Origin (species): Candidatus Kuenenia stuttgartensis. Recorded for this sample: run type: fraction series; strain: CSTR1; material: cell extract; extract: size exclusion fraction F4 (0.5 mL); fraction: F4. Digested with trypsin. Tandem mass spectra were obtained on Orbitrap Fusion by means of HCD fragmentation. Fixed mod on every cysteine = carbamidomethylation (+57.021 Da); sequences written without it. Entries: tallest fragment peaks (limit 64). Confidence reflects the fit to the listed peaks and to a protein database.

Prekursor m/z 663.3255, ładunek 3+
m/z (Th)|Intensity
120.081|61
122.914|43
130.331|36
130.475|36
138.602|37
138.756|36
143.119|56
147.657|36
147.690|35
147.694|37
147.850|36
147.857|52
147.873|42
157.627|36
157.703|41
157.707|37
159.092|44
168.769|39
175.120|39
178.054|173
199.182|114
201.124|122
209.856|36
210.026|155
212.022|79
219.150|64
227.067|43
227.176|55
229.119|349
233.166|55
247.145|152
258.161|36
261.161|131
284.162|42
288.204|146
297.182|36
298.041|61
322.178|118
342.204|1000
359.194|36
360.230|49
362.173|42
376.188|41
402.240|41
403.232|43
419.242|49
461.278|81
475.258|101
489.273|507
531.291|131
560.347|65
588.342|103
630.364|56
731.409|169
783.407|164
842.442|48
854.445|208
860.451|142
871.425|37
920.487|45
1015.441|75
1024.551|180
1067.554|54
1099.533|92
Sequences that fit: {"WVENLEEDIETVQDIR": "90%"}
Mods: none; Error: +0.6 ppm; Neutral mass: 1986.955 Da; Order not shown by the fragments: W1-D8
Peaks accounted for: {"Imm-W": 159.092, "y1": 175.120, "a2": 258.161, "y2": 288.204, "y3": 403.232, "y4": 531.291, "y5": 630.364, "y6": 731.409, "y7-H2O": 842.442, "y7": 860.451, "b8": 1015.441}